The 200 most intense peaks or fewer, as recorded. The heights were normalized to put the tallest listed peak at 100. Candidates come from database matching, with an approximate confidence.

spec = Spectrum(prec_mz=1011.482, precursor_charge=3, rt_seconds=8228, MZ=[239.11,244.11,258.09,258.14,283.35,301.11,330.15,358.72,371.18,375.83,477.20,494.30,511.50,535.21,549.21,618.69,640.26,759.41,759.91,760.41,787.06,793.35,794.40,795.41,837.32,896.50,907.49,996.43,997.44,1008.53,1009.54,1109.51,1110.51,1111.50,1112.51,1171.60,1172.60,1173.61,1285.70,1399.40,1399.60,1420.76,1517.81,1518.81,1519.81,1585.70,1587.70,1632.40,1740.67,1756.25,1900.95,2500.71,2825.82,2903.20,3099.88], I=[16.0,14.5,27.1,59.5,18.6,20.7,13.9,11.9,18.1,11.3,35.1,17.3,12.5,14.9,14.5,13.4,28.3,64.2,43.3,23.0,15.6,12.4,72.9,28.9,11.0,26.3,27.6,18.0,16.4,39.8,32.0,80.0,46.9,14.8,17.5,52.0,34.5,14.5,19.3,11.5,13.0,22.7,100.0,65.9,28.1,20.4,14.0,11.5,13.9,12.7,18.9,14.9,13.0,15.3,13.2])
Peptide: THYM(ox)IGYNLPSYEYLYTLGDQYALK
Confidence: 90%
Modifications: oxidation on M4 | Chemical formula: C142H202N30O42S | Calculated monoisotopic mass: 3031.4314 Da | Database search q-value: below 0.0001 | From protein: Dolichyl-diphosphooligosaccharide--protein glycosyltransferase subunit 1 (rpn1, A0A8C4HS16) | Residues: 325-349 | Residues whose order the peaks leave open: T1-H2, Y3-M4, I5-N8, P10-E13, Y14-L15, G19-Q21, Y22-K25
Fragment matches: b2+ 239.11; GDQ internal 301.11; PSYE internal 477.20; y4+ 494.30; b4+ 549.21; PSYEY internal 640.26; b13++ 793.35; y7+ 794.40; y7+ isotope 795.41; y8+ 907.49; b8+ 996.43; b8+ isotope 997.44; y9+ 1008.53; y9+ isotope 1009.54; b9+ 1109.51; b9+ isotope 1110.51; y10+ 1171.60; y10+ isotope 1172.60; y10+ 2nd isotope 1173.61; b13+ 1585.70

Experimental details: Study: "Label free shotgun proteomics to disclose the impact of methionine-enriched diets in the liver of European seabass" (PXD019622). Organism of origin: Dicentrarchus labrax. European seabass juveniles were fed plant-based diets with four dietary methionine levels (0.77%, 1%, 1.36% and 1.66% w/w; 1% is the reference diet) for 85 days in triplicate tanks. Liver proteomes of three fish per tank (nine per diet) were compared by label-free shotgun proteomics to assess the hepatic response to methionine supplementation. The sample: material: liver; time: 85 days of feeding. enzyme=trypsin. The spectra were recorded on Q Exactive.